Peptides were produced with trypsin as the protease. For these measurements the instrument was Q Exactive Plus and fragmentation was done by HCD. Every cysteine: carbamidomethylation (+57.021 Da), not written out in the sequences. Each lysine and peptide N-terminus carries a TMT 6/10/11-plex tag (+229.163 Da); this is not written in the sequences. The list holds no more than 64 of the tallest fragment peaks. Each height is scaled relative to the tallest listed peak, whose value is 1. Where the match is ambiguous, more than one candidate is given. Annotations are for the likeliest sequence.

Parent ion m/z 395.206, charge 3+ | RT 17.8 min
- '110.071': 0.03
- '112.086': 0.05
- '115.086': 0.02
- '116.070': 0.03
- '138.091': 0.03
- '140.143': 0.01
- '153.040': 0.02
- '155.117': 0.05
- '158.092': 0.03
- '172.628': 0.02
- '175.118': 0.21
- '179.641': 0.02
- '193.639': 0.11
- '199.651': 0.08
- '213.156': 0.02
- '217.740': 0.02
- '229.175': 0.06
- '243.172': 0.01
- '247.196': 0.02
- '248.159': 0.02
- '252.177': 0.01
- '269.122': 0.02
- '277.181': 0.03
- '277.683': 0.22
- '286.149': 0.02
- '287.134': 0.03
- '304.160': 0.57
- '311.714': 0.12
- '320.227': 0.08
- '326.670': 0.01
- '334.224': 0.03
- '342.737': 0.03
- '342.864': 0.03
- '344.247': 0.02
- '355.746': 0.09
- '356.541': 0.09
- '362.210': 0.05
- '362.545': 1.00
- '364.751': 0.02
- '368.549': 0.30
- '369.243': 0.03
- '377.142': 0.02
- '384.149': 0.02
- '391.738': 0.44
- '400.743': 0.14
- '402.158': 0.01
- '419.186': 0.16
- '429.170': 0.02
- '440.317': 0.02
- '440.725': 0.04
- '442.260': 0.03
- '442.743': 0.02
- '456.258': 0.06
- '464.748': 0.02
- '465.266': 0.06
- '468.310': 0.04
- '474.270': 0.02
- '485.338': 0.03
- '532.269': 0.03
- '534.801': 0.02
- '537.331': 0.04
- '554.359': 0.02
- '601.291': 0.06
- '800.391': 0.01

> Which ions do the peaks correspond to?
175.118 y1
304.160 y2
419.186 y3
532.269 y4
193.639 b1^2
485.338 b2
243.172 b2^2
326.670 b3^2
440.725 b5^2
158.092 y1-17
286.149 y2-18
287.134 y2-17
402.158 y3-17
601.291 y5-98
468.310 b2-17
554.359 b3-98
277.683 b3-98^2
334.224 b4-98^2
391.738 b5-98^2
456.258 b6-98^2
362.545 precursor-98^3
112.086 imm. R-17

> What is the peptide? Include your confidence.
1. RVS[Phospho]IDER [very strong]

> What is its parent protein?
Protein 4.1b isoform X1 (epb41b, A0AC58HFH4), residues 1142 to 1148.

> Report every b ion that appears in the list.
b1, b2, b3 and b5.

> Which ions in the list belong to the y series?
y1, y2, y3 and y4.

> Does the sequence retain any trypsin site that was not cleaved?
1, after R1.